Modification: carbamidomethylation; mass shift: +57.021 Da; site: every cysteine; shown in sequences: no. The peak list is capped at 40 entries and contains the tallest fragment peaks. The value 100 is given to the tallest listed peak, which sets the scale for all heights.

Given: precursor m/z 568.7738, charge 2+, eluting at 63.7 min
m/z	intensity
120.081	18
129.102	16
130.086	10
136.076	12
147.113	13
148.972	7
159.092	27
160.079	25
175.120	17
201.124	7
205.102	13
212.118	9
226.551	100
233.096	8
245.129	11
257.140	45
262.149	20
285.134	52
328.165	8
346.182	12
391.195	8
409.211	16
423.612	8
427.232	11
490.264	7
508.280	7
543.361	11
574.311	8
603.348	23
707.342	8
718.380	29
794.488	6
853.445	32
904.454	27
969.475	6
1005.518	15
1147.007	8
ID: MTWDLVESR (99%)
Modifications: none | Elemental formula: C49H77N13O16S | Monoisotopic mass: 1135.5332 Da | Error: -0.1 ppm | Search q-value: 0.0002 | Observed mass: 1135.533 Da
Marked peaks: 175.120 (y1), 262.149 (y2), 391.195 (y3), 490.264 (y4), 603.348 (y5), 718.380 (y6), 904.454 (y7), 233.096 (b2), 245.129 (y2-NH3), 205.102 (a2), 159.092 (imm W)

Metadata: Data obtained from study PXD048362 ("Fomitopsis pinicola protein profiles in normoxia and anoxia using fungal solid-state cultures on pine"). Species: Fomitopsis pinicola. The sample was digested using trypsin. What were the spectra measured on? Orbitrap Exploris 480.